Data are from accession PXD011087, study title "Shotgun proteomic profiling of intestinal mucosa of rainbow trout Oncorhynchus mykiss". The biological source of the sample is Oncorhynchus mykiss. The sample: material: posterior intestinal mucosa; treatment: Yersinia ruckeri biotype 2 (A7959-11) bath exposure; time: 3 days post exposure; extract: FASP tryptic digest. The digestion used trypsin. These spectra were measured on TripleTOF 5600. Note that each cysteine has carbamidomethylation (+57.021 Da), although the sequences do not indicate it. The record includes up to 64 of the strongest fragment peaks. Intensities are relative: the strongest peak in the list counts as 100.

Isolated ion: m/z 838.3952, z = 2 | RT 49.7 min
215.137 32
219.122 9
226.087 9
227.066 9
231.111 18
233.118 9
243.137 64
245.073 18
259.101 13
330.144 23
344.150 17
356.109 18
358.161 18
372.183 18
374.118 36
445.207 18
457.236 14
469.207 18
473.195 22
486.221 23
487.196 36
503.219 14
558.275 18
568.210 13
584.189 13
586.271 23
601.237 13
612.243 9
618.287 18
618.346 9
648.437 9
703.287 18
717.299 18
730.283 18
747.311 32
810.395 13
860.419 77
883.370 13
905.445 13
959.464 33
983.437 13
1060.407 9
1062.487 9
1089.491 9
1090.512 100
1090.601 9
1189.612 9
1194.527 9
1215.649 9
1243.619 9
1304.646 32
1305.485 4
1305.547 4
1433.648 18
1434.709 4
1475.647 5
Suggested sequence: IEEDVMVLEDQNNK - 0.99
Calculated monoisotopic mass: 1674.7771 Da
Marked peaks:
mz,ion
215.137,a2
243.137,b2
356.109,int. EED-H2O
358.161,int. LED
372.183,b3
374.118,int. EED
445.207,int. DVMV
486.221,int. LEDQ
487.196,b4
558.275,a5
586.271,b5
618.287,y5
717.299,b6
860.419,y7
959.464,y8
1090.512,y9
1189.612,y10
1433.648,y12